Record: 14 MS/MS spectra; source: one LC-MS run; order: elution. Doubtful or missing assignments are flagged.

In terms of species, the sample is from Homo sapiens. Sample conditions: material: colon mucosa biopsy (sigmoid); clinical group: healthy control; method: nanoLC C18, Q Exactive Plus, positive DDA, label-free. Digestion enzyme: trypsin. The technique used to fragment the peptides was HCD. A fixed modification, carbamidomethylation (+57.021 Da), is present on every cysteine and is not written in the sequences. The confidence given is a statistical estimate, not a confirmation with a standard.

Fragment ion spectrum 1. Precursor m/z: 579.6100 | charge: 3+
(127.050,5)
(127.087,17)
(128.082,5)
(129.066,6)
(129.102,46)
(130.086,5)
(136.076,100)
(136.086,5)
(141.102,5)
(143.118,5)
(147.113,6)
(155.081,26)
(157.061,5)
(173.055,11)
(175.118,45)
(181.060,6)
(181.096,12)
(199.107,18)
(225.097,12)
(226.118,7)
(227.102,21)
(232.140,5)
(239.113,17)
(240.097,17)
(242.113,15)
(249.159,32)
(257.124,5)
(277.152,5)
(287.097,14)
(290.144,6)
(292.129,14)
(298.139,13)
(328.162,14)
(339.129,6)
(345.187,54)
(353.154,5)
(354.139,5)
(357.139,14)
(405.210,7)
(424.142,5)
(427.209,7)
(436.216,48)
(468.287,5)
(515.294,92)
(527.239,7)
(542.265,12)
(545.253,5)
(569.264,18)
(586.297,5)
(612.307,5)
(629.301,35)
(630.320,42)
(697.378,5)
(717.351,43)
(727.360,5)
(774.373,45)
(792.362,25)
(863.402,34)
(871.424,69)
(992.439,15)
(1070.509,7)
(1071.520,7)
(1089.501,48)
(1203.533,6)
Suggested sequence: IYQQNPEAYSHTER with an M+1 precursor
Assignment confidence: 90%
Intensity explained: 31%
Peak assignments: 175.118 = y(1) +R, 542.265 = y(4) +HTE, 629.301 = y(5) +S, 792.362 = y(6) +Y, 863.402 = y(7) +A, 992.439 = y(8) +E, 1089.501 = y(9) +P, 545.253 = y(9)++, 1203.533 = y(10) +N, 277.152 = b(2) +IY, 405.210 = b(3) +Q, 249.159 = a(2), 298.139 = int(PEA), 136.076 = immonium Y

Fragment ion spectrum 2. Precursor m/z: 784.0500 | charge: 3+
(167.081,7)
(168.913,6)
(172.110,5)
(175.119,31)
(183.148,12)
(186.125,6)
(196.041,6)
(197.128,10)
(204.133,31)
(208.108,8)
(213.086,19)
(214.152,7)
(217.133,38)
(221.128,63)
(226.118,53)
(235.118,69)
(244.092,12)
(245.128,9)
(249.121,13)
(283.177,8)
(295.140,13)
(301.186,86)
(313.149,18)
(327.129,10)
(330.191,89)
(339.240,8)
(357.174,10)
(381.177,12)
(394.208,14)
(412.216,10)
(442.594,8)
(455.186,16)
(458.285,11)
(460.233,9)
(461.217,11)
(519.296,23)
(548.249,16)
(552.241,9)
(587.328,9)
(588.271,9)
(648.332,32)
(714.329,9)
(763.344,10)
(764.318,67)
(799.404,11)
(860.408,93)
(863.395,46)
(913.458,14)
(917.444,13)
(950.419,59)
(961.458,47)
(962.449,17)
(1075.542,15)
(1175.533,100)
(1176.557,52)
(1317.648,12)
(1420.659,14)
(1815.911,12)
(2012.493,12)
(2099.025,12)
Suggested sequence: HPLKPDNQPFPQSVSESCPGK with an M+1 precursor
Assignment confidence: 90%
Intensity explained: 57%
Peak assignments: 204.133 = y(2) +GK, 301.186 = y(3) +P, 461.217 = y(4) +C, 548.249 = y(5) +S, 764.318 = y(7) +SE, 863.395 = y(8) +V, 950.419 = y(9) +S, 1175.533 = y(11) +PQ, 588.271 = y(11)++, 235.118 = b(2) +HP, 186.125 = y(2)-H2O, 283.177 = y(3)-H2O, 330.191 = b(3)-H2O, 458.285 = b(4)-H2O, 913.458 = b(8)-NH3, 213.086 = int(PD), 217.133 = int(PF-CO), 226.118 = int(QP), 245.128 = int(PF), 295.140 = int(PQS-H2O), 313.149 = int(PQS), 327.129 = int(PDN), 339.240 = int(PLK), 412.216 = int(PQSV), 455.186 = int(PDNQ), 552.241 = int(PDNQP)

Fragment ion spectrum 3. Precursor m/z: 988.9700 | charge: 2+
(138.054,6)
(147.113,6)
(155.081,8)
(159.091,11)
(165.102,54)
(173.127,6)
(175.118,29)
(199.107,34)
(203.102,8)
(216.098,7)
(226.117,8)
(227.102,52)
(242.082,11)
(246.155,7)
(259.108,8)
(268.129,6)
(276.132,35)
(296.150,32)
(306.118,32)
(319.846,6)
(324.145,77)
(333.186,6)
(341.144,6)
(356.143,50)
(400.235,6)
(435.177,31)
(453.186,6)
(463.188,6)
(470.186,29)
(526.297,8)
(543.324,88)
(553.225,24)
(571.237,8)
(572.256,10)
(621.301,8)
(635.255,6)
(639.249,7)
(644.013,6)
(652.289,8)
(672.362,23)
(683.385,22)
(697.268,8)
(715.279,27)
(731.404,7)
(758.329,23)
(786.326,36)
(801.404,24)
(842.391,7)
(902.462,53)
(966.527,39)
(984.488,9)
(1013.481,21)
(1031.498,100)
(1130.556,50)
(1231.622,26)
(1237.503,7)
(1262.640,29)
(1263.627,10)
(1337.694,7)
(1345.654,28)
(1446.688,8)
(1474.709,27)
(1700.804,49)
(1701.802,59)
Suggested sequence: FQPEENTVETEEPLSAR with an M+1 precursor
Assignment confidence: 90%
Intensity explained: 57%
Peak assignments: 175.118 = y(1) +R, 246.155 = y(2) +A, 333.186 = y(3) +S, 543.324 = y(5) +PL, 672.362 = y(6) +E, 801.404 = y(7) +E, 902.462 = y(8) +T, 1031.498 = y(9) +E, 1130.556 = y(10) +V, 1231.622 = y(11) +T, 1345.654 = y(12) +N, 1474.709 = y(13) +E, 1700.804 = y(15) +PE, 276.132 = b(2) +FQ, 526.297 = y(5)-NH3, 1013.481 = y(9)-H2O, 842.391 = y(15)-NH3++, 259.108 = b(2)-NH3, 199.107 = int(PE-CO), 216.098 = int(NT), 226.117 = int(QP), 227.102 = int(PE), 356.143 = int(PEE), 470.186 = int(PEEN), 571.237 = int(PEENT), 1701.802 = y(15) M+1

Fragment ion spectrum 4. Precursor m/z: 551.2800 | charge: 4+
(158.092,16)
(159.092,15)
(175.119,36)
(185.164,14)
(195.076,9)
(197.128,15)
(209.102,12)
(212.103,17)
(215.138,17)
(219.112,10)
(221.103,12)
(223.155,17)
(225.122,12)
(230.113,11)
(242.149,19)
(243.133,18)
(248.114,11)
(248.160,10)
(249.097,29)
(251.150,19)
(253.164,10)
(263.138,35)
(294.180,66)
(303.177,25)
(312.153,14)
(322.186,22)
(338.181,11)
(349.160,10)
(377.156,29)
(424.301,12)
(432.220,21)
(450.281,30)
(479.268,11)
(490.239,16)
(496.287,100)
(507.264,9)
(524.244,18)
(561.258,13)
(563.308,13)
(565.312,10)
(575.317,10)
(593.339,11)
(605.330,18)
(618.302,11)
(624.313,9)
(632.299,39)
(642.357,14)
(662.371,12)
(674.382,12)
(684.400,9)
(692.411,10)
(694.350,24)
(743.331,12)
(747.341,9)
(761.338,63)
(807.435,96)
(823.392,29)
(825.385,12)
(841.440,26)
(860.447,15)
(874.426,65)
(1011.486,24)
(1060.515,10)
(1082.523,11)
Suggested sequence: LQQHIQELEAHLEAEEGAR with an M+1 precursor
Assignment confidence: 90%
Intensity explained: 31%
Peak assignments: 175.119 = y(1) +R, 303.177 = y(3) +GA, 432.220 = y(4) +E, 561.258 = y(5) +E, 632.299 = y(6) +A, 761.338 = y(7) +E, 874.426 = y(8) +L, 1011.486 = y(9) +H, 1082.523 = y(10) +A, 242.149 = b(2) +LQ, 507.264 = b(4) +QH, 158.092 = y(1)-NH3, 743.331 = y(7)-H2O, 225.122 = b(2)-NH3, 490.239 = b(4)-NH3, 479.268 = a(4), 322.186 = int(AHL)

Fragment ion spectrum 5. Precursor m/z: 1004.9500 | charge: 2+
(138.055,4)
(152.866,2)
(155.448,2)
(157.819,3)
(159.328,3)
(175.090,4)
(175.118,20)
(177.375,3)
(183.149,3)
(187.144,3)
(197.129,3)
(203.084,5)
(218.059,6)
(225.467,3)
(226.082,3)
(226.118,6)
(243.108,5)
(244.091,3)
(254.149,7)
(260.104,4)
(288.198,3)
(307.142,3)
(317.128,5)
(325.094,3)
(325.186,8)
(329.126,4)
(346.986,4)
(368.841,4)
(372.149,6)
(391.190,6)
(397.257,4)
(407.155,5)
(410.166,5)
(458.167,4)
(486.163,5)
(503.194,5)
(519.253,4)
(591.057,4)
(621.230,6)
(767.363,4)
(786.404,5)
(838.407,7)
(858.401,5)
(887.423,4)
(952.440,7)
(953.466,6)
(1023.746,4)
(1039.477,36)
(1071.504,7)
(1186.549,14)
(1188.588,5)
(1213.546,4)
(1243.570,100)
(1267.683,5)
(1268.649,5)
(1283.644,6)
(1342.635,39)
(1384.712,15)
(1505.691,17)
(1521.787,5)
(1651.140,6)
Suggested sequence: MAGNEYVGFSNATFQSER with an M+1 precursor
Assignment confidence: 90%
Intensity explained: 62%
Peak assignments: 175.118 = y(1) +R, 391.190 = y(3) +SE, 519.253 = y(4) +Q, 767.363 = y(6) +TF, 838.407 = y(7) +A, 952.440 = y(8) +N, 1039.477 = y(9) +S, 1186.549 = y(10) +F, 1243.570 = y(11) +G, 1342.635 = y(12) +V, 1505.691 = y(13) +Y, 203.084 = b(2) +MA, 260.104 = b(3) +G, 503.194 = b(5) +NE, 486.163 = b(5)-NH3, 175.090 = a(2), 226.082 = int(NE-H2O), 243.108 = int(AGN), 244.091 = int(NE), 372.149 = int(AGNE), 407.155 = int(NEY)

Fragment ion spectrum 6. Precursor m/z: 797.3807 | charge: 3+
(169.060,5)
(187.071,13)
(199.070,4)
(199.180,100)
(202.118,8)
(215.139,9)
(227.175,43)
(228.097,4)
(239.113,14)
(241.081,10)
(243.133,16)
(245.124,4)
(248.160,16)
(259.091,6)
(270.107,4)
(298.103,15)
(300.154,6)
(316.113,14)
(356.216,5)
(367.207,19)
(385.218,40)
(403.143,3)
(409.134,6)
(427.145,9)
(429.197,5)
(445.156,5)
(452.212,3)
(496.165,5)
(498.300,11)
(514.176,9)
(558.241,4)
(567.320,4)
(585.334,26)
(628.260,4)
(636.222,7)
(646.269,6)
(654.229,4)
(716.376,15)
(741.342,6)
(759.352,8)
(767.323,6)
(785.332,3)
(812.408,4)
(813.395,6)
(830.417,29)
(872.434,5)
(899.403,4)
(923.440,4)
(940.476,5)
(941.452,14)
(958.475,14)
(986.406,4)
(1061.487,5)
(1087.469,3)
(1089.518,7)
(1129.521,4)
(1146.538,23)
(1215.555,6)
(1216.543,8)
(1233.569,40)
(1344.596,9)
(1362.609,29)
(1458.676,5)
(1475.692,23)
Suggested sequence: LLEGEESR[Deamidated]LESGMQNMSIHTK
Assignment confidence: 99%
Intensity explained: 82%
Peak assignments: 248.160 = y(2) +TK, 385.218 = y(3) +H, 498.300 = y(4) +I, 585.334 = y(5) +S, 716.376 = y(6) +M, 830.417 = y(7) +N, 958.475 = y(8) +Q, 1089.518 = y(9) +M, 1146.538 = y(10) +G, 1233.569 = y(11) +S, 1362.609 = y(12) +E, 1475.692 = y(13) +L, 227.175 = b(2) +LL, 356.216 = b(3) +E, 367.207 = y(3)-H2O, 567.320 = y(5)-H2O, 812.408 = y(7)-H2O, 813.395 = y(7)-NH3, 941.452 = y(8)-NH3, 1215.555 = y(11)-H2O, 1216.543 = y(11)-NH3, 1344.596 = y(12)-H2O, 1458.676 = y(13)-NH3, 199.180 = a(2), 169.060 = int(EG-H2O), 187.071 = int(EG), 215.139 = int(LE-CO), 239.113 = int(HT), 241.081 = int(EE-H2O), 243.133 = int(LE), 245.124 = int(SR[Deamidated]), 259.091 = int(EE), 298.103 = int(EGE-H2O), 300.154 = int(LEG), 316.113 = int(EGE), 403.143 = int(GEES), 429.197 = int(LEGE), 445.156 = int(EGEE)

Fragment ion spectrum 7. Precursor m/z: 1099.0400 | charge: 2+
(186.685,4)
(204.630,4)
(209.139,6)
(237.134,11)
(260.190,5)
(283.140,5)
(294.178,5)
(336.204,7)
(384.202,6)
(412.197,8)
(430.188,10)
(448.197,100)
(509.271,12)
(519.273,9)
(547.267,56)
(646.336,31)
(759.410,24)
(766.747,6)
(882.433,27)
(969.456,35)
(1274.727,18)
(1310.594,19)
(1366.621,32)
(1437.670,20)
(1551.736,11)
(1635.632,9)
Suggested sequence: YFHVVIAGPQDSPFEGGTFK with an M+1 precursor
Assignment confidence: 90%
Intensity explained: 83%
Peak assignments: 294.178 = y(2) +FK, 509.271 = y(5) +GGT, 882.433 = y(8) +PFE, 969.456 = y(9) +S, 1366.621 = y(13), 1437.670 = y(14) +A, 448.197 = b(3) +YFH, 547.267 = b(4) +V, 646.336 = b(5) +V, 759.410 = b(6) +I, 430.188 = b(3)-H2O, 283.140 = a(2), 519.273 = a(4), 209.139 = int(HV-CO), 237.134 = int(HV), 336.204 = int(HVV), 384.202 = int(FHV)

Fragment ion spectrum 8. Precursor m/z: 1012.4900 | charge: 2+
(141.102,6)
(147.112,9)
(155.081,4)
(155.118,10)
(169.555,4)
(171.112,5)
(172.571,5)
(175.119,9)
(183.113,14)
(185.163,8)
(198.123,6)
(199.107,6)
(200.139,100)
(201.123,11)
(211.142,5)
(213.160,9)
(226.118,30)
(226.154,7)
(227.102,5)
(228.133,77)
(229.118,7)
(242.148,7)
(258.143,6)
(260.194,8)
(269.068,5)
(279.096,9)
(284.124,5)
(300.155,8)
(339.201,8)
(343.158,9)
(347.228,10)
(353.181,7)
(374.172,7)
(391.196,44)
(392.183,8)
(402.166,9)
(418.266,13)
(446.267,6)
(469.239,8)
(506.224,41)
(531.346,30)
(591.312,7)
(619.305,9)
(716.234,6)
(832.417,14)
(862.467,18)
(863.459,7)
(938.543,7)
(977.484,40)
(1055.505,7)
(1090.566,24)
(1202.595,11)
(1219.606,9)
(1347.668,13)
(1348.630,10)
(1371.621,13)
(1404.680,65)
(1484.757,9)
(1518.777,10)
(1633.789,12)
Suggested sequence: NLYDIGEQLDSEDLASLK with an M+1 precursor
Assignment confidence: 75%
Alternatives: NLYDIGEQ[Deamidated]LDSEDLASLK 15%
Deamidation and a 13C precursor both add about 1 Da.
Peak assignments for the leading candidate: 147.112 = y(1) +K, 260.194 = y(2) +L, 347.228 = y(3) +S, 418.266 = y(4) +A, 531.346 = y(5) +L, 977.484 = y(9), 1090.566 = y(10) +L, 1347.668 = y(12) +EQ, 1404.680 = y(13) +G, 228.133 = b(2) +NL, 391.196 = b(3) +Y, 506.224 = b(4) +D, 619.305 = b(5) +I, 374.172 = b(3)-NH3, 200.139 = a(2), 591.312 = a(5), 171.112 = int(IG), 183.113 = int(SL-H2O), 201.123 = int(SL), 229.118 = int(DI), 242.148 = int(QL), 279.096 = int(YD), 300.155 = int(IGE), 392.183 = int(LYD)

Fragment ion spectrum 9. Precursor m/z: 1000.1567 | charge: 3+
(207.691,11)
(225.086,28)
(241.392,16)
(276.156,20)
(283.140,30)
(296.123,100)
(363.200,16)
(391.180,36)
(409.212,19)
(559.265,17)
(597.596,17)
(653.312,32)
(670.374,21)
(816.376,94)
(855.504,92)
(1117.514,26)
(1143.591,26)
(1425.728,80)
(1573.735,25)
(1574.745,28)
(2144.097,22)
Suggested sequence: KMDLTVN[Deamidated]GEQLDLDPGQTLIYYVDEK
Assignment confidence: 80%
Alternatives: KMDLTVNGEQ[Deamidated]LDLDPGQTLIYYVDEK 10%
Positional isomers that this scan does not fully resolve.
Peak assignments for the leading candidate: 276.156 = y(2) +EK, 391.180 = y(3) +D, 653.312 = y(5) +YV, 816.376 = y(6) +Y, 1143.591 = y(9) +TLI, 1425.728 = y(12) +PGQ, 1117.514 = b(10), 559.265 = b(10)++, 1573.735 = b(14), 283.140 = int(PGQ), 1574.745 = b(14) M+1

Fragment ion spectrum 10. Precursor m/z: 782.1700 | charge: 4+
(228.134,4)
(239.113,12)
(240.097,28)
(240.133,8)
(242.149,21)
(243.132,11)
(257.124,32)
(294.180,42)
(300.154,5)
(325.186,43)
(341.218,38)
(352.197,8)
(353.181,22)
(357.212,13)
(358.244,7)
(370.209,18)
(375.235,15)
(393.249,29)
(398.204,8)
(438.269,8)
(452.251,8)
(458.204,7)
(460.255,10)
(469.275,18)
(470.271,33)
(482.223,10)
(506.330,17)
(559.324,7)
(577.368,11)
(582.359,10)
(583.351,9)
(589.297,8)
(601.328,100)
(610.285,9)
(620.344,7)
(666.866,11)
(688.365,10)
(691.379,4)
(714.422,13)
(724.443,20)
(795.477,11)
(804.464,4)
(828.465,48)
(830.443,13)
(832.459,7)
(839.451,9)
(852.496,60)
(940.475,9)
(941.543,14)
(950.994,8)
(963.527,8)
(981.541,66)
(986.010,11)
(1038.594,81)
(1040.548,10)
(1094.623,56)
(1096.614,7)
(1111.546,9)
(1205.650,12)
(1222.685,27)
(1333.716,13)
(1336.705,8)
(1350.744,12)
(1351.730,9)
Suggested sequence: [Acetyl]-ETEDITFSTLVERVIQQLEGAFALVFK
Assignment confidence: 90%
Intensity explained: 39%
Peak assignments: 294.180 = y(2) +FK, 393.249 = y(3) +V, 506.330 = y(4) +L, 577.368 = y(5) +A, 724.443 = y(6) +F, 795.477 = y(7) +A, 852.496 = y(8) +G, 981.541 = y(9) +E, 1094.623 = y(10) +L, 1222.685 = y(11) +Q, 1350.744 = y(12) +Q, 963.527 = y(9)-H2O, 1205.650 = y(11)-NH3, 1333.716 = y(12)-NH3, 666.866 = y(12)-H2O++, 300.154 = int(LEG), 341.218 = int(VIQ), 370.209 = int(IQQ), 469.275 = int(VIQQ)

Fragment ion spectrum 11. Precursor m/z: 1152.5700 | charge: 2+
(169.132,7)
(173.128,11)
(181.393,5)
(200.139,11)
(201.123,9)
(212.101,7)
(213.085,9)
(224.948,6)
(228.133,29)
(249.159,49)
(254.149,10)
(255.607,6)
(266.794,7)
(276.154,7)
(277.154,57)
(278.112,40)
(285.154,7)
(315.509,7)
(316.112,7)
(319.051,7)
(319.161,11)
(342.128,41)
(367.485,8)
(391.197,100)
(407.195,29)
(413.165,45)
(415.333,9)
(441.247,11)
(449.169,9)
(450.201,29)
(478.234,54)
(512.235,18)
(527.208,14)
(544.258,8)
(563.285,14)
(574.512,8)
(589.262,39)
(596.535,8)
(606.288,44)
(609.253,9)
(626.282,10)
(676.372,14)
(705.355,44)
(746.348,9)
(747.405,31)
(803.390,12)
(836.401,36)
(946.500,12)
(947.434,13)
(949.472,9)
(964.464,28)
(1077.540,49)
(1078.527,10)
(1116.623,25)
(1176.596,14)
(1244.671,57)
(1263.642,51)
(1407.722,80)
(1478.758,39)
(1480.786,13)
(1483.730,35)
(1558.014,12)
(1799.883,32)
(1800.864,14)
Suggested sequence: IYNLGTGTGYSVLQMVQAMEK with an M+1 precursor
Assignment confidence: 90%
Intensity explained: 54%
Peak assignments: 276.154 = y(2) +EK, 407.195 = y(3) +M, 478.234 = y(4) +A, 606.288 = y(5) +Q, 705.355 = y(6) +V, 836.401 = y(7) +M, 964.464 = y(8) +Q, 1077.540 = y(9) +L, 1176.596 = y(10) +V, 1263.642 = y(11) +S, 1483.730 = y(13) +GY, 1799.883 = y(17), 277.154 = b(2) +IY, 391.197 = b(3) +N, 589.262 = y(5)-NH3, 947.434 = y(8)-NH3, 803.390 = b(8)-NH3, 249.159 = a(2), 200.139 = int(NL-CO), 228.133 = int(NL), 278.112 = int(YN), 285.154 = int(NLG)

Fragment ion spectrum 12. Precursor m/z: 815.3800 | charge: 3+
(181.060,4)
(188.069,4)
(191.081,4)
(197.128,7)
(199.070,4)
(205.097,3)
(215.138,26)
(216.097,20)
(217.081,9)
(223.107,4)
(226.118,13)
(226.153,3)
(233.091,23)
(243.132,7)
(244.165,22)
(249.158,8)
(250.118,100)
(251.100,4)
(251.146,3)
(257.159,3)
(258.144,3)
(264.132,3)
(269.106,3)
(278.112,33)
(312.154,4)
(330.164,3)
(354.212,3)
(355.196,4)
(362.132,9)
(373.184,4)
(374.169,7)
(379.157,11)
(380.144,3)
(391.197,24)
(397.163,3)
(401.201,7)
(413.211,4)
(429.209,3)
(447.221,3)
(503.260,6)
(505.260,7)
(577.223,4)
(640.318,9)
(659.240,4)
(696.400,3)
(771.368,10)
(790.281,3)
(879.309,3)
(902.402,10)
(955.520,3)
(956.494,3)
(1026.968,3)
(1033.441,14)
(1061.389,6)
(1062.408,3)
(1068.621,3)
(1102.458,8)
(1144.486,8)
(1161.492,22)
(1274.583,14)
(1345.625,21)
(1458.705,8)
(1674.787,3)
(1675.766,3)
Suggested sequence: NYISQYSEIAIQMMMHMQPK with an M+1 precursor
Assignment confidence: 90%
Intensity explained: 82%
Peak assignments: 244.165 = y(2) +PK, 503.260 = y(4) +MQ, 640.318 = y(5) +H, 771.368 = y(6) +M, 902.402 = y(7) +M, 1033.441 = y(8) +M, 1161.492 = y(9) +Q, 1274.583 = y(10) +I, 1345.625 = y(11) +A, 1458.705 = y(12) +I, 1674.787 = y(14) +SE, 1026.968 = y(17)++ +SQY, 278.112 = b(2) +NY, 391.197 = b(3) +I, 226.153 = y(2)-H2O, 354.212 = y(3)-H2O, 355.196 = y(3)-NH3, 312.154 = y(5)-NH3++, 1144.486 = y(9)-NH3, 373.184 = b(3)-H2O, 374.169 = b(3)-NH3, 250.118 = a(2), 199.070 = int(SE-H2O), 215.138 = int(EI-CO), 216.097 = int(SQ), 217.081 = int(SE), 223.107 = int(YS-CO), 226.118 = int(QP), 233.091 = int(YS-H2O), 243.132 = int(EI), 251.100 = int(YS), 269.106 = int(MH), 330.164 = int(SEI), 362.132 = int(YSE-H2O), 379.157 = int(SQY), 380.144 = int(YSE), 397.163 = int(HMQ), 401.201 = int(SEIA)

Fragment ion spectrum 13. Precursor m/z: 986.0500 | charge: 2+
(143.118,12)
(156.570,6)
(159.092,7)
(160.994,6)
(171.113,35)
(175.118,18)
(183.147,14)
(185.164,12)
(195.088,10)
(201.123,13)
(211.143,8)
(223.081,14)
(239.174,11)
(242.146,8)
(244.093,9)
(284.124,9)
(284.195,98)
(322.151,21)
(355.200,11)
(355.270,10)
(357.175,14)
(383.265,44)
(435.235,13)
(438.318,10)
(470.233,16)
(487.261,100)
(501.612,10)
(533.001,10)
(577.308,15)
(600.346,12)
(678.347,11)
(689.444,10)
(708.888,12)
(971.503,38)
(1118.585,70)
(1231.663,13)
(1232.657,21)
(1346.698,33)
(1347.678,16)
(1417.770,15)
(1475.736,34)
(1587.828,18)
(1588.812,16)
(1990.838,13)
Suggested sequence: AVIVIQDIFGWQLPNTR with an M+1 precursor
Assignment confidence: 85%
Alternatives: AVIVIQ[Deamidated]DIFGWQLPNTR 5%
Deamidation and a 13C precursor both add about 1 Da.
Intensity explained: 66%
Peak assignments for the leading candidate: 175.118 = y(1) +R, 487.261 = y(4) +PNT, 600.346 = y(5) +L, 971.503 = y(8) +GWQ, 1118.585 = y(9) +F, 1231.663 = y(10) +I, 1346.698 = y(11) +D, 1587.828 = y(13) +IQ, 171.113 = b(2) +AV, 284.195 = b(3) +I, 383.265 = b(4) +V, 470.233 = y(4)-NH3, 143.118 = a(2), 355.270 = a(4), 183.147 = int(LP-CO), 211.143 = int(LP), 244.093 = int(QD), 357.175 = int(IQD), 159.092 = immonium W, 1232.657 = y(10) M+1

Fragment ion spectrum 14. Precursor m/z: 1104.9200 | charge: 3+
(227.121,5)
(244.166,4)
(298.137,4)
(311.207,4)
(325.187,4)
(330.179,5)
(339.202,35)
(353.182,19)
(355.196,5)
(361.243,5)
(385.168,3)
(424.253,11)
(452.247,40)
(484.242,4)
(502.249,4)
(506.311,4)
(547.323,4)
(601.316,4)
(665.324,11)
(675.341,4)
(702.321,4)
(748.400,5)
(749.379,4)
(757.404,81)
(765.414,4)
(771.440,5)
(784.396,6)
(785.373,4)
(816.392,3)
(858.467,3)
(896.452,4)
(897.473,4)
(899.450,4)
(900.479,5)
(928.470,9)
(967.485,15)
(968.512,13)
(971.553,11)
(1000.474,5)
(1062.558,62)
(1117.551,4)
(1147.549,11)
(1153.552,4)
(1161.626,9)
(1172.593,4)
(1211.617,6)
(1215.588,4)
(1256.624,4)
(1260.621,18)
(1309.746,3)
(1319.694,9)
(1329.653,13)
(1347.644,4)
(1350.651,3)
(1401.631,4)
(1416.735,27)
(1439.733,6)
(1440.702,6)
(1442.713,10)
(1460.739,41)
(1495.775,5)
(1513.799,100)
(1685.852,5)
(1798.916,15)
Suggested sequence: WSTDPDKGLFISLPQLPPSAVPAEFAWTIK with an M+1 precursor
Assignment confidence: 90%
Intensity explained: 70%
Peak assignments: 361.243 = y(3) +TIK, 547.323 = y(4) +W, 1062.558 = y(9), 1161.626 = y(10) +V, 1319.694 = y(12) +SA, 1416.735 = y(13) +P, 1513.799 = y(14) +P, 757.404 = y(14)++, 1000.474 = b(9), 1260.621 = b(11) +FI, 1347.644 = b(12) +S, 1460.739 = b(13) +L, 1685.852 = b(15) +PQ, 1798.916 = b(16) +L, 748.400 = y(6)-NH3, 1329.653 = b(12)-H2O, 665.324 = b(12)-H2O++, 298.137 = int(PAE), 339.202 = int(LPQ), 353.182 = int(PPSA), 355.196 = int(PSAV), 452.247 = int(PPSAV), 702.321 = int(PAEFAW)